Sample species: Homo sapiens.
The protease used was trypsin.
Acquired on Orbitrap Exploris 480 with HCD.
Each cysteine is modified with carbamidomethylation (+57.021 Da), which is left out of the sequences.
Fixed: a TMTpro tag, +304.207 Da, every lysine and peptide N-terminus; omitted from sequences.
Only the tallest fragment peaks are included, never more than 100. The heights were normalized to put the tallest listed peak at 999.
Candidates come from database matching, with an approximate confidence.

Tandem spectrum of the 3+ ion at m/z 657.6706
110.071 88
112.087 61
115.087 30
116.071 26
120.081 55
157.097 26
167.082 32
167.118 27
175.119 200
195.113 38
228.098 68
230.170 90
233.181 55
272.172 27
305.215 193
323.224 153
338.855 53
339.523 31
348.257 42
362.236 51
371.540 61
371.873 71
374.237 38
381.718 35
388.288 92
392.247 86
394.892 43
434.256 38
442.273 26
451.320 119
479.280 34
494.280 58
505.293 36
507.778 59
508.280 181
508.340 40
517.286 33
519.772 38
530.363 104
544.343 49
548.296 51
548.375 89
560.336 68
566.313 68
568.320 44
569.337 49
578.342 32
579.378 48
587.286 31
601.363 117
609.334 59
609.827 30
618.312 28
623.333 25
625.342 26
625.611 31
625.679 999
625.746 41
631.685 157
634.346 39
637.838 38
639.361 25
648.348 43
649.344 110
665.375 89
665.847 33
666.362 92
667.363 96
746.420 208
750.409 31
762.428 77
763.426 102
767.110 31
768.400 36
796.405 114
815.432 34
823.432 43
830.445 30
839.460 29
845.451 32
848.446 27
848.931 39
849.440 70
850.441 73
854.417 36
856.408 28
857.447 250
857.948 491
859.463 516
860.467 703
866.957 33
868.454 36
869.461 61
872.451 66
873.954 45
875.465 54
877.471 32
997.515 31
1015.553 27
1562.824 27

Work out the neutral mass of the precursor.
It comes to 1969.990 Da, via (m/z − 1.00728) × 3.

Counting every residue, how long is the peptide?
Number of residues: 15.

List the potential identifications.
- GLS[Phospho]GPCRPPPPPQAR (firm)

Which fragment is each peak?
175.12 (y1 +R) | 568.32 (y5) | 665.38 (y6 +P) | 762.43 (y7 +P) | 381.72 (y7²⁺) | 362.24 (b1 +G) | 648.35 (y6-NH3) | 544.34 (b3-H3PO4) | 601.36 (b4-H3PO4) | 507.78 (b7-H3PO4²⁺) | 750.41 (b12-H3PO4²⁺) | 854.42 (b13-H2O²⁺) | 112.09 (Imm-R-NH3) | 305.22 (cleaved tag)

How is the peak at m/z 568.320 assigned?
At m/z 568.320 the ion is y5, which denotes the last 5 residues (PPQAR), charge 1+.

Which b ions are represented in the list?
b1.

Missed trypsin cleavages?
Zero.

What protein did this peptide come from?
Serine/threonine-protein kinase 17A (STK17A, Q9UEE5), residues 26 to 40.